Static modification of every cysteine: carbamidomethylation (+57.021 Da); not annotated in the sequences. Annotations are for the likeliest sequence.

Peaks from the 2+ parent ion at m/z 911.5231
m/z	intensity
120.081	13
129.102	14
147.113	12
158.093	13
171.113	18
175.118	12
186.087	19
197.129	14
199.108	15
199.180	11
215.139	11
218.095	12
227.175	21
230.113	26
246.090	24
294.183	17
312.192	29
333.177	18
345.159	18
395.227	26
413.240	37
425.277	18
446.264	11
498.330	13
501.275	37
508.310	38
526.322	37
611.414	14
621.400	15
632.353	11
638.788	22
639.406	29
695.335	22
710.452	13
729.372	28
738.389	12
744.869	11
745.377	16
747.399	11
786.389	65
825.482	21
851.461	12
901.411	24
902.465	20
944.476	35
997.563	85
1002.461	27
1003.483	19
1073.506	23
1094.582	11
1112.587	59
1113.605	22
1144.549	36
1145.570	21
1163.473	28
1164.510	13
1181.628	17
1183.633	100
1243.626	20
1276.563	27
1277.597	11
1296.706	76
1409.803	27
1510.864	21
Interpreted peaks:
- 129.102: y1-H2O
- 147.113: y1
- 171.113: a2
- 197.129: int. PV
- 199.108: b2
- 199.180: int. LI-CO
- 215.139: int. LT
- 227.175: int. LI
- 294.183: b3-H2O
- 312.192: b3
- 333.177: y3
- 395.227: b4-H2O
- 413.240: b4
- 425.277: int. PLTL
- 446.264: y4
- 498.330: a5
- 508.310: b5-H2O
- 526.322: b5
- 611.414: a6
- 621.400: b6-H2O
- 639.406: b6
- 710.452: b7
- 825.482: b8
- 997.563: y9
- 1094.582: y10-H2O
- 1112.587: y10
- 1183.633: y11
- 1296.706: y12
- 1409.803: y13
- 1510.864: y14
First choice: TPLTLIADPVNQLLADK
Estimated confidence: secure
PTMs: none; Monoisotopic mass: 1821.0248 Da; Matched intensity: 53%; Measured neutral mass: 1821.032 Da
Probably co-isolated: NMVTGAAQM(ox)DGAIIVVAATDGPMPQTR [z=3] - y1 175.118, b2 246.090, b3 345.159, y4 501.275, y6 729.372, y7 786.389, y9 1002.461, y10 1073.506, y11 1144.549, b13 1276.563

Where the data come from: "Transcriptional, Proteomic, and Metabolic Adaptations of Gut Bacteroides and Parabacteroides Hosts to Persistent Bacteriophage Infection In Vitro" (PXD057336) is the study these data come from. Digestion protease: trypsin. Acquired on Orbitrap Exploris 480 with HCD.